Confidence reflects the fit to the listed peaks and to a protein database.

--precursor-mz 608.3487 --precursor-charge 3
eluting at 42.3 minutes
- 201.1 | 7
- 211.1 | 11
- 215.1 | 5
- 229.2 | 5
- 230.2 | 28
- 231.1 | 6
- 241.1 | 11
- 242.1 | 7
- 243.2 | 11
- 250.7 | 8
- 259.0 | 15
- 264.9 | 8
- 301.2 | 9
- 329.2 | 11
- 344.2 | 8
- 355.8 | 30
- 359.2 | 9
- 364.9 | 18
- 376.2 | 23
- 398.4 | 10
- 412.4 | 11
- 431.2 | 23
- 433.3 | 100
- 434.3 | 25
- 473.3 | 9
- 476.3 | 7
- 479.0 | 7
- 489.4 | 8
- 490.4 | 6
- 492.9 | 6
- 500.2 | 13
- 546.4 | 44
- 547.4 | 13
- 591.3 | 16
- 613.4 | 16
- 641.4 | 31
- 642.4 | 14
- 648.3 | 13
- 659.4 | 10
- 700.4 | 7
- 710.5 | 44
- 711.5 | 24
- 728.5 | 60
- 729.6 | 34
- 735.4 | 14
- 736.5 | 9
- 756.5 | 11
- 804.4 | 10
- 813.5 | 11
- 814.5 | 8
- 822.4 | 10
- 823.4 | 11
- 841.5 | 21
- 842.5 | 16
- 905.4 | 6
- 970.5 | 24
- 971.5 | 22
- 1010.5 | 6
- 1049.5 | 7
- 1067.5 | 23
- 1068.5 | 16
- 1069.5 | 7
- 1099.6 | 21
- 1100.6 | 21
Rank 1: (+229.16)-VFDGSSTSGPLLGK(+229.16)
How sure: 99%
Elemental formula: C76[13C]8H137N17[15N]2O25; Monoisotopic mass: 1822.0242 Da; Precursor error: +0.0 ppm; Explained intensity: 40%; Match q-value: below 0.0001; Species: Mus musculus; Observed mass: 1822.024 Da; Order not shown by the fragments: T7-S8
Explained peaks:
- 201.1 | 7 = ?
- 211.1 | 11 = ?
- 215.1 | 5 = ?
- 229.2 | 5 = ?
- 230.2 | 28 = ?
- 231.1 | 6 = ?
- 241.1 | 11 = ?
- 242.1 | 7 = ?
- 243.2 | 11 = ?
- 250.7 | 8 = ?
- 259.0 | 15 = ?
- 264.9 | 8 = ?
- 301.2 | 9 = a1
- 329.2 | 11 = b1
- 344.2 | 8 = ?
- 355.8 | 30 = ?
- 359.2 | 9 = y1-NH3
- 364.9 | 18 = ?
- 376.2 | 23 = y1
- 398.4 | 10 = ?
- 412.4 | 11 = ?
- 431.2 | 23 = ?
- 433.3 | 100 = y2
- 434.3 | 25 = y2 13C
- 473.3 | 9 = ?
- 476.3 | 7 = b2
- 479.0 | 7 = ?
- 489.4 | 8 = ?
- 490.4 | 6 = ?
- 492.9 | 6 = ?
- 500.2 | 13 = ?
- 546.4 | 44 = y3
- 547.4 | 13 = y3 13C
- 591.3 | 16 = b3
- 613.4 | 16 = ?
- 641.4 | 31 = y4-H2O
- 642.4 | 14 = ?
- 648.3 | 13 = b4
- 659.4 | 10 = y4
- 700.4 | 7 = ?
- 710.5 | 44 = ?
- 711.5 | 24 = ?
- 728.5 | 60 = ?
- 729.6 | 34 = ?
- 735.4 | 14 = b5
- 736.5 | 9 = ?
- 756.5 | 11 = y5
- 804.4 | 10 = b6-H2O
- 813.5 | 11 = y6
- 814.5 | 8 = ?
- 822.4 | 10 = b6
- 823.4 | 11 = ?
- 841.5 | 21 = ?
- 842.5 | 16 = ?
- 905.4 | 6 = b7-H2O
- 970.5 | 24 = ?
- 971.5 | 22 = ?
- 1010.5 | 6 = b8
- 1049.5 | 7 = b9-H2O
- 1067.5 | 23 = b9
- 1068.5 | 16 = b9 13C
- 1069.5 | 7 = ?
- 1099.6 | 21 = ?
- 1100.6 | 21 = ?

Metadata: This one is from Mus musculus. Digest: trypsin. Source instrument: Orbitrap Eclipse. The fragment scans are low resolution (about ±0.5 m/z).